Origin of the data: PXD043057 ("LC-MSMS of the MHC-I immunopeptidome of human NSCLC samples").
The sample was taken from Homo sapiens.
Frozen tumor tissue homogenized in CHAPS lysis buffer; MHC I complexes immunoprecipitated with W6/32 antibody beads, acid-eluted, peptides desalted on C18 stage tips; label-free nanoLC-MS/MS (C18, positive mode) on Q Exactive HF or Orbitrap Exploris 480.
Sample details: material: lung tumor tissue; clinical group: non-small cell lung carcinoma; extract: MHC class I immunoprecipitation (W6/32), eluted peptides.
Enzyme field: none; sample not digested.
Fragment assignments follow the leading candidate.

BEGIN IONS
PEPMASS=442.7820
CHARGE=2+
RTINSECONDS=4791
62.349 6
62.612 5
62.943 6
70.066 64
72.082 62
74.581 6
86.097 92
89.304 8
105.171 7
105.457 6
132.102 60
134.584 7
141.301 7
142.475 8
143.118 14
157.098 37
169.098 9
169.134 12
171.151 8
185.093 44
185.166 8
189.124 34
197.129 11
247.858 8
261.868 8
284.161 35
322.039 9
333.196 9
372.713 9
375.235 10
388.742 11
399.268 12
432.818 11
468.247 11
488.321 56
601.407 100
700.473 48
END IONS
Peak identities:
y1 +L 132.102
y3 +SR 375.235
y4 +L 488.321
y5 +L 601.407
y6 +V 700.473
y7^2 +P 399.268
b2 +SP 185.093
b3 +V 284.161
a2 157.098
internal-PV-28 169.134
internal-PV 197.129
imm(P) 70.066
imm(V) 72.082
imm(L/I) 86.097
Likeliest peptide: SPVLLSRL
Estimated probability: 99%
Modified residues: none
Elemental formula: C40H73N11O11
Calculated monoisotopic mass: 883.5491 Da
Backbone bonds with an ion: 6 of 7
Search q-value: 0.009
Protein: Abasic site processing protein HMCES (HMCES, Q96FZ2)
Position in protein: 50-57
Taxon: Homo sapiens
Neutral mass: 883.549 Da
Order not shown by the fragments: S6-R7